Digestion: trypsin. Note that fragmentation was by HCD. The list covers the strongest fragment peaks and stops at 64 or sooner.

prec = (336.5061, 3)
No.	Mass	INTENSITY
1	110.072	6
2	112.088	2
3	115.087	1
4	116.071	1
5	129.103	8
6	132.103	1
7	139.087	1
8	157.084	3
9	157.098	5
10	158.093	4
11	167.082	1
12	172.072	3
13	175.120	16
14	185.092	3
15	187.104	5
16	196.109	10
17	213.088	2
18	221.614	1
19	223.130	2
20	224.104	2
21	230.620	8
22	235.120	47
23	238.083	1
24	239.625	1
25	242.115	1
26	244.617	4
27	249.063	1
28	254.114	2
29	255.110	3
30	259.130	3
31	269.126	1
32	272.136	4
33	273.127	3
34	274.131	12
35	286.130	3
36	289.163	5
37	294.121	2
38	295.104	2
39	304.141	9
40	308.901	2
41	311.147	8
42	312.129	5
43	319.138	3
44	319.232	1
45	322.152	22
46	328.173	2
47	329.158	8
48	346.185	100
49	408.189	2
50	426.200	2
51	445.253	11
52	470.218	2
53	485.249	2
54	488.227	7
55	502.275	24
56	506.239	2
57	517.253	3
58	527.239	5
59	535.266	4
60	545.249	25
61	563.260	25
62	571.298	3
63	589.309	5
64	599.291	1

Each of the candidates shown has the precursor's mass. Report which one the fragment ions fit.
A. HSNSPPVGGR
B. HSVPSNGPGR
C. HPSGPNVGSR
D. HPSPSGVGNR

D
Matched ions (b and y): 2 for A, 1 for B, 3 for C and 11 for D.

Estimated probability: 99%
Interpreted peaks:
H immonium 110.072
R-17 immonium 112.088
int(GV-28) 129.103
int(GV) 157.098
y1-17 158.093
int(PS-18) 167.082
int(GN) 172.072
y1 175.120
int(PS) 185.092
y4^2 223.130
int(PSG-18) 224.104
b2 235.120
int(PSG) 242.115
b5-18^2 244.617
y2-17 272.136
b6-18^2 273.127
y2 289.163
b3-18 304.141
b3 322.152
y3-18 328.173
y3-17 329.158
y3 346.185
int(PSPSG) 426.200
y4 445.253
y5-17 485.249
b5-18 488.227
y5 502.275
b5 506.239
a6 535.266
b6-18 545.249
b6 563.260
y6-18 571.298
y6 589.309